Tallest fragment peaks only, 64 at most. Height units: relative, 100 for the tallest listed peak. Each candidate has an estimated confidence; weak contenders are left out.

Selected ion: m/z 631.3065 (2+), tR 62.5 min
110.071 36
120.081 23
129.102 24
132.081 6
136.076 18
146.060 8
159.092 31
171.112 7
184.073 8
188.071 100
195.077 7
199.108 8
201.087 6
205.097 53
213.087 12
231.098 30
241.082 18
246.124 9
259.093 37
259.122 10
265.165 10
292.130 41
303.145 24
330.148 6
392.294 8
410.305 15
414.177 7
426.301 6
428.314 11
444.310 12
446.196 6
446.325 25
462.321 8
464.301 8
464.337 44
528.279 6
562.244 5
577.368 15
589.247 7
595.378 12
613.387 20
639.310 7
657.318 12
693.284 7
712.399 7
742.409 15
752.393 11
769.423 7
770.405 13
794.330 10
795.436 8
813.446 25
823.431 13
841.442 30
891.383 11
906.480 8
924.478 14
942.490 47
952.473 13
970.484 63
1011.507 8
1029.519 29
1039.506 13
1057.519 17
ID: EELRELAESW [almost certain, 99%]
PTMs: none
Error: -0.1 ppm
Matched intensity: 46%
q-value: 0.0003
From protein: Nesprin-3 (SYNE3, Q6ZMZ3)
Residues: 728-737
Order not fixed by the main ion series: L3-R4
Identified fragments: Imm-W = 159.09, y1 = 205.10, a2 = 231.10, b2-H2O = 241.08, b2 = 259.09, y2 = 292.13, b4 = 528.28, b5-H2O = 639.31, b5 = 657.32, a6 = 742.41, b6-H2O = 752.39, b6 = 770.41, a7 = 813.45, b7-H2O = 823.43, b7 = 841.44, a8 = 942.49, b8-H2O = 952.47, b8 = 970.48, a9 = 1029.52, b9-H2O = 1039.51, b9 = 1057.52

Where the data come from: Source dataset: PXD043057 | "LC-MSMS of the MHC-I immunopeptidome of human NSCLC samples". The sample is from Homo sapiens. Sample details: material: lung tumor tissue; clinical group: non-small cell lung carcinoma; extract: MHC class I immunoprecipitation (W6/32), eluted peptides. The analysis was done without digesting the sample with a protease. The mass spectrometer was orbitrap.